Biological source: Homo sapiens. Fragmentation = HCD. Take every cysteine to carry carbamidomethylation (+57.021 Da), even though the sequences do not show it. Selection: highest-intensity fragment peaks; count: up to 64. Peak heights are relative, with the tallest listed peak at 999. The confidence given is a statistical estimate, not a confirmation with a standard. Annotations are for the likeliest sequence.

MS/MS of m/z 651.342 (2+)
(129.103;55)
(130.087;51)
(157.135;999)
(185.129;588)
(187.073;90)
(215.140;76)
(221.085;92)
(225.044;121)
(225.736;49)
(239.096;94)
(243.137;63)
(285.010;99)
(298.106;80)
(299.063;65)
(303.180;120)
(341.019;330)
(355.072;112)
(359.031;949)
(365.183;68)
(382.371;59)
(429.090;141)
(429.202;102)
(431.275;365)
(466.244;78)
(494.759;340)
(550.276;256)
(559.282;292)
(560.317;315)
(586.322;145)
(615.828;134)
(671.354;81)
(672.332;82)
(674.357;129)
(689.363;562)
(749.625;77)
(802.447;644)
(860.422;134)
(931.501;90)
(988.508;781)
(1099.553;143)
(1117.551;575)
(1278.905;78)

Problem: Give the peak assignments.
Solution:
a2: 157.135
y8: 988.508
y6: 802.447
b2: 185.129
y9: 1117.551
y5: 689.363
y3: 431.275
y8^2+: 494.759
y4: 560.317
y9^2+: 559.282
y9-H2O^2+: 550.276
y9-H2O: 1099.553
y10^2+: 615.828
LEGE internal: 429.202
EG internal: 187.073
y7: 931.501
y5-NH3: 672.332
y5-H2O: 671.354
y7^2+: 466.244
LE-CO internal: 215.140
LE internal: 243.137
y1-H2O: 129.103
y1-NH3: 130.087

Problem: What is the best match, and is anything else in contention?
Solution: ALEGELEEQRK
ID confidence: 0.99

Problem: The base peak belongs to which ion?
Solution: m/z 157.135 is identified as a2, representing the first 2 residues (AL), charge 1+, minus CO.